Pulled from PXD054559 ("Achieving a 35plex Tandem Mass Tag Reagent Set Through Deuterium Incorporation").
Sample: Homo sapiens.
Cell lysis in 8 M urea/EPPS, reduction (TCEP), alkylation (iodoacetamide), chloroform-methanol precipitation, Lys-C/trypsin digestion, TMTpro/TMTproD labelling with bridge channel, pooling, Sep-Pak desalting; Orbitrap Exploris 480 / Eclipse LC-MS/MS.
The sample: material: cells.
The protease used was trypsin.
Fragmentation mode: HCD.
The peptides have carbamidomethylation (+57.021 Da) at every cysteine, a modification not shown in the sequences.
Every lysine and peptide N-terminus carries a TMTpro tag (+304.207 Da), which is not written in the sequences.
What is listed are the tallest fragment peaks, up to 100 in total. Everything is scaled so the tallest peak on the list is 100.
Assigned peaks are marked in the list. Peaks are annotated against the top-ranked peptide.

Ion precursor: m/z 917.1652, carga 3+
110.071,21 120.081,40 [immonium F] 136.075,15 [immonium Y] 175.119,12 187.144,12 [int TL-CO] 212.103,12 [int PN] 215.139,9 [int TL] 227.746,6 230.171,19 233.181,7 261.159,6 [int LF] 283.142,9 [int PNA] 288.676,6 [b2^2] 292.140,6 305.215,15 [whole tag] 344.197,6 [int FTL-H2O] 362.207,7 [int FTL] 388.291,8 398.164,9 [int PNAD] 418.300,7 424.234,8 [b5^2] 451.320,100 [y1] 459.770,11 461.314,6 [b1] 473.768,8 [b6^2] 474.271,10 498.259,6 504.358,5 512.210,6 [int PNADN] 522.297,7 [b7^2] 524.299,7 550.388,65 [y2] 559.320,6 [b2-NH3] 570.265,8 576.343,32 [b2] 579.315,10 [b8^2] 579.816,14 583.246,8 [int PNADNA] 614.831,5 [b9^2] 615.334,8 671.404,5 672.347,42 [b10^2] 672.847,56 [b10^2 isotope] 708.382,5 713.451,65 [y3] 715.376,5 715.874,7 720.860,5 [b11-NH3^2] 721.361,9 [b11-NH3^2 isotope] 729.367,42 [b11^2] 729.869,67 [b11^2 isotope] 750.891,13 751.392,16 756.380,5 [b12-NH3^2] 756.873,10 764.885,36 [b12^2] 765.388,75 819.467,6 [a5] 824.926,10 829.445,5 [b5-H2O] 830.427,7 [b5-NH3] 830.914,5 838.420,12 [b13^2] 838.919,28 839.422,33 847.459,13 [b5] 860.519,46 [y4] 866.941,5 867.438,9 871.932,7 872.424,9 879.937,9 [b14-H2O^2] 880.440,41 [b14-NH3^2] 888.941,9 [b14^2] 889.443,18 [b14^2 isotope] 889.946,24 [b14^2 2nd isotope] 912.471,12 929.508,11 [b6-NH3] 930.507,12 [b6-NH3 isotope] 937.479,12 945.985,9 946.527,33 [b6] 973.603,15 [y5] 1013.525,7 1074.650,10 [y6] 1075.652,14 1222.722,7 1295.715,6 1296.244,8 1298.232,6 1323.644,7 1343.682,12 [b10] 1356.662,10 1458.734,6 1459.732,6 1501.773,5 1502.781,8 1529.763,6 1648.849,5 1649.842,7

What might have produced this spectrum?
RDPSSVPNADNAFTLFYVK
Conf.: 99%
Next best: -

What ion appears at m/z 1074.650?
m/z: 1074.650 | Ion: y6 | Description: the last 6 residues (TLFYVK), charge 1+